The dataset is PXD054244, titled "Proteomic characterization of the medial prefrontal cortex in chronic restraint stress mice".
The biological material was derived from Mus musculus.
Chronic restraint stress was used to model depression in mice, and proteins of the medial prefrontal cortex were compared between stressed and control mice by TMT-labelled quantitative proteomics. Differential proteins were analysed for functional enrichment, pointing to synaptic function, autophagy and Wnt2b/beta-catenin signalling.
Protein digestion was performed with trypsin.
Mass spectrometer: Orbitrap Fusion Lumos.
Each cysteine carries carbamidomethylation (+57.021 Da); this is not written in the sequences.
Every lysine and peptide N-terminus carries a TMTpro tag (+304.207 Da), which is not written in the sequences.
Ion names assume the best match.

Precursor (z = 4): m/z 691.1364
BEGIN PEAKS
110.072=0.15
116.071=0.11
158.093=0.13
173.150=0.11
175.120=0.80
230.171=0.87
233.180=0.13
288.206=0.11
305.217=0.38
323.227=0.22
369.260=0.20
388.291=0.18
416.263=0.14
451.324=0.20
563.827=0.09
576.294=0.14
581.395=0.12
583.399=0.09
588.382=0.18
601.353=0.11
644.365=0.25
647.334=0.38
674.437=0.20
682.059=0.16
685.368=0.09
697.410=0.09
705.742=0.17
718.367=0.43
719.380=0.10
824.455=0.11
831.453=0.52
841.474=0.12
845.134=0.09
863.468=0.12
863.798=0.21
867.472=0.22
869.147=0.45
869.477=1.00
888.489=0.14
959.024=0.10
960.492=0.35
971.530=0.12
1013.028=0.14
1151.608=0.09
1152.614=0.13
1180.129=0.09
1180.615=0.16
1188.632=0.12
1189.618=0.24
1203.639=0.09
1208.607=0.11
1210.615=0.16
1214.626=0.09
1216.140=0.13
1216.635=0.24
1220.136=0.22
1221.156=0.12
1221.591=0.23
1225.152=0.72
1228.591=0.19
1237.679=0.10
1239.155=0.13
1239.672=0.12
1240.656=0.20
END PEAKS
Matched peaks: 175.12 y1 | 288.21 y2 | 416.26 y3 | 576.29 y4 | 647.33 y5 | 718.37 y6 | 831.45 y7 | 960.49 y8 | 369.26 b1^2+ | 563.83 b4^2+ | 685.37 b6^2+ | 601.35 b7^3+ | 644.37 b8^3+ | 682.06 b9^3+ | 705.74 b10^3+ | 1237.68 b13^2+ | 158.09 y1-NH3 | 305.22 whole tag
Match: KMEENEKELAACQLR (confident)
PTMs: only the fixed ones
Formula: C99[13C]21H204N26[15N]6O36S2
Mass error: +2.9 ppm
Bond coverage: 11 of 14
Measured neutral mass: 2760.516 Da
Residues whose order the peaks leave open: M2-E4, N5-E6